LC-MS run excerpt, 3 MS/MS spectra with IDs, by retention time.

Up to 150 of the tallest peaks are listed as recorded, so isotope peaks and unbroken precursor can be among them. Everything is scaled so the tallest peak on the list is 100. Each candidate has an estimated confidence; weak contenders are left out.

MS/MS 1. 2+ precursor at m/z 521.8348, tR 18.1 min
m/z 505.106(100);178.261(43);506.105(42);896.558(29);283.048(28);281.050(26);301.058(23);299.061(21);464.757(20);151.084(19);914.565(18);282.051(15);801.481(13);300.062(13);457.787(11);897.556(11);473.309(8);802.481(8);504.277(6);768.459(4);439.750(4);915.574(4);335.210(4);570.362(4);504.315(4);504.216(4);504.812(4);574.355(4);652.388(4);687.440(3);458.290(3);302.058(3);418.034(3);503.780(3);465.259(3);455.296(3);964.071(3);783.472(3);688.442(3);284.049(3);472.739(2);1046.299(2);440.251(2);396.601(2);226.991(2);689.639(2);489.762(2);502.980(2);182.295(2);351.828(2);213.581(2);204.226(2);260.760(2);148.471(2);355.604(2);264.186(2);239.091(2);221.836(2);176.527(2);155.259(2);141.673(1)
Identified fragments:
ion	m/z
y4	473.31
y5 +T	574.36
y6 +I	687.44
y7 +N	801.48
y8 +L	914.57
y8 2+	457.79
b5	570.36
b7 +PT	768.46
b8 +K	896.56
y4-H2O	455.30
y7-H2O	783.47
y8 2+ M+1	458.29
y6 M+1	688.44
y7 M+1	802.48
b8 M+1	897.56
y8 M+1	915.57
Putative IDs:
1. KLNITPTKK [very strong]
Modified residues: none
Explained intensity: 23%
From protein: Transcription elongation factor SPT6 (SUPT6H, Q7KZ85)
Residues: 615-623

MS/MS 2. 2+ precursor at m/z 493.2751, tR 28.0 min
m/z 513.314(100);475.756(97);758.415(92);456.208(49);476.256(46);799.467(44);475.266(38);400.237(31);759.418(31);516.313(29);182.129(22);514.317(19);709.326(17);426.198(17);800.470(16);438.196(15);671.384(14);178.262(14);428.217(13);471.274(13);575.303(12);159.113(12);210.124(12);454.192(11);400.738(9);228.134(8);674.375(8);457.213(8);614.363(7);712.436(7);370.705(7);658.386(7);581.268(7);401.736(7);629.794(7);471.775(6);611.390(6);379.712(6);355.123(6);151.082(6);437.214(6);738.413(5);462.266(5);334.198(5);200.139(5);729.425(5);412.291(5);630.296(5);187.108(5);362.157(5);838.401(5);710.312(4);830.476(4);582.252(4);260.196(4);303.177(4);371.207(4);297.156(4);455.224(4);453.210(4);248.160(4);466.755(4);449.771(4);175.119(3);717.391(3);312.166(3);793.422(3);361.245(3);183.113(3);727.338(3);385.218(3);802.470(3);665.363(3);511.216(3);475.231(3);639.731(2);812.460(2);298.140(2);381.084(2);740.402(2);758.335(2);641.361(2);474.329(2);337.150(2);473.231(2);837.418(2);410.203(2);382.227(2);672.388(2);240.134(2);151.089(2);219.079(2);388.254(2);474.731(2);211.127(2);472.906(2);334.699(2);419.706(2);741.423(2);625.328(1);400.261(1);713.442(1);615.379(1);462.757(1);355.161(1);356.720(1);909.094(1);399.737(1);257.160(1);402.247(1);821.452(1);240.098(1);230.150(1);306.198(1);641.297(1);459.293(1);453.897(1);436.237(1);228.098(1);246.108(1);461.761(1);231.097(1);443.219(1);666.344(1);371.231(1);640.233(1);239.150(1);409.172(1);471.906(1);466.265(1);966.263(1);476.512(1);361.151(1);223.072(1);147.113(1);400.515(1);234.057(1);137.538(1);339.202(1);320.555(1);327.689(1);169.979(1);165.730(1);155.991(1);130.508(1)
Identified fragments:
ion	m/z
y1 +R	175.12
y2 +Q	303.18
y4 +PL	513.31
y4 2+	257.16
y5 +T	614.36
y6 +G	671.38
y7 +S	758.42
y7 2+	379.71
b2 +QV	228.13
b5 +SGT	473.23
y7-H2O	740.40
y7-H2O 2+	370.71
b2-H2O	210.12
b3-H2O	297.16
b3-NH3	298.14
b4-NH3	355.16
b5-H2O	455.22
b5-NH3	456.21
b7-H2O	665.36
b7-NH3	666.34
b8-H2O	793.42
a2	200.14
internal SGT-H2O	228.10
internal SGT	246.11
internal PLQ	339.20
b2-H2O M+1	211.13
y7-H2O 2+ M+1	371.21
b5-NH3 M+1	457.21
y4 M+1	514.32
y6 M+1	672.39
y7 M+1	759.42
Putative IDs:
1. QVSGTPLQR [very strong]
Modified residues: none
Explained intensity: 36%
From protein: Protein ITPRID2 (ITPRID2, P28290)
Residues: 259-267

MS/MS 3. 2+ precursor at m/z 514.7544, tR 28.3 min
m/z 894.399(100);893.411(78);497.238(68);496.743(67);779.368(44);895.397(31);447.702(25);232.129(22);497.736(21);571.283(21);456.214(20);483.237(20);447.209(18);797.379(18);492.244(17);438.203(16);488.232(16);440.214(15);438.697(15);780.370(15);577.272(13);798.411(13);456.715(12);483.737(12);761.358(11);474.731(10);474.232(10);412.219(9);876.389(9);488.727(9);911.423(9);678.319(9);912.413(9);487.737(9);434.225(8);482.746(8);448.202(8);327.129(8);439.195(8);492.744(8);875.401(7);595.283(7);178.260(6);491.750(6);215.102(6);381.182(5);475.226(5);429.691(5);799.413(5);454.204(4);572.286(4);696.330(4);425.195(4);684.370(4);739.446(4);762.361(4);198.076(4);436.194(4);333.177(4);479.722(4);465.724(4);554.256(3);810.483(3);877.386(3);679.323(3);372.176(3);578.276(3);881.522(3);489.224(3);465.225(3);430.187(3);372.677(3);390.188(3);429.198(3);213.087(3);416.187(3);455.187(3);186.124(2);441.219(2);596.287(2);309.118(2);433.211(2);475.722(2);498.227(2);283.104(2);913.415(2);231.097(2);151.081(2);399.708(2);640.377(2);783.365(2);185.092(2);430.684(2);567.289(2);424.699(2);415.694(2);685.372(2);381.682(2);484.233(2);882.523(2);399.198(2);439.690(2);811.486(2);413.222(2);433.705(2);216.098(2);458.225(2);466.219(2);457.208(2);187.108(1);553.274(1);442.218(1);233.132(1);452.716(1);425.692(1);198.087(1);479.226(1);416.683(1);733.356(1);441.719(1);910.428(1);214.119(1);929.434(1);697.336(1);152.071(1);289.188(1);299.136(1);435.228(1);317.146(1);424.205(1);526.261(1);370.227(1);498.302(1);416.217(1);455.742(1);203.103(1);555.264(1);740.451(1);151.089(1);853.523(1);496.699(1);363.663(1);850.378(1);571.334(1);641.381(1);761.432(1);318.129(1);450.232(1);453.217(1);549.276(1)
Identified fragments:
ion	m/z
y2 +NV	232.13
y3 +T	333.18
y4 +T	434.23
y5 +H	571.28
y6 +L	684.37
y7 +N	798.41
y7 2+	399.71
y8 2+ +T	450.23
b2 +ET	231.10
b4 +NL	458.23
b5 +H	595.28
b6 +T	696.33
b7 +T	797.38
b8 +N	911.42
b8 2+	456.21
y2-H2O	214.12
y2-NH3	215.10
y4-H2O	416.22
y5-H2O	553.27
y5-NH3	554.26
b2-H2O	213.09
b3-H2O	327.13
b4-H2O	440.21
b5-H2O	577.27
b6-H2O	678.32
b7-H2O	779.37
b7-H2O 2+	390.19
b8-H2O	893.41
b8-NH3	894.40
b8-H2O 2+	447.21
b8-NH3 2+	447.70
a2	203.10
a3	317.15
a5	567.29
internal TN-H2O	198.09
internal TN	216.10
internal HTTN	454.20
y2 M+1	233.13
y4 M+1	435.23
b4-H2O M+1	441.22
b8-NH3 2+ M+1	448.20
b8 2+ M+1	456.72
y5-NH3 M+1	555.26
y5 M+1	572.29
b5-H2O M+1	578.28
b5 M+1	596.29
b6-H2O M+1	679.32
y6 M+1	685.37
b6 M+1	697.34
b7-H2O M+1	780.37
y7 M+1	799.41
b8-NH3 M+1	895.40
Putative IDs:
1. ETNLHTTNV [very strong]
Modified residues: none
Explained intensity: 52%
From protein: Bone morphogenetic protein receptor type-2 (BMPR2, Q13873)
Residues: 637-645
Probable second peptide in the scan: RVLEAAVAAK (2+, m/z 514.32): y3 289.19, b4 498.30, b6 640.38, b7 739.45, b8 810.48, b9 881.52

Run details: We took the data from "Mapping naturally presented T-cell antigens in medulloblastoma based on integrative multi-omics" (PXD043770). The material is from Homo sapiens. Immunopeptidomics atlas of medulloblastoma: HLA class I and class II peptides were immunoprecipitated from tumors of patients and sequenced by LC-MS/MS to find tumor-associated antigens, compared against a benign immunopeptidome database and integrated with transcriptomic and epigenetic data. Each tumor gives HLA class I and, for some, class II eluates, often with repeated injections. Tissue lysed in CHAPS buffer; HLA-I (W6/32) and HLA-II (Tü39/L243) immunoaffinity purification, TFA elution, ultrafiltration; some ZipTip C18 desalted, others direct injection; label-free DDA on Orbitrap Fusion Lumos. Recorded for this sample: material: brain tumor tissue; clinical group: medulloblastoma; extract: HLA class I immunoprecipitation (W6/32). Sample preparation did not include digestion with a protease. Peptides were fragmented with CID and the spectra were recorded on Orbitrap Fusion Lumos.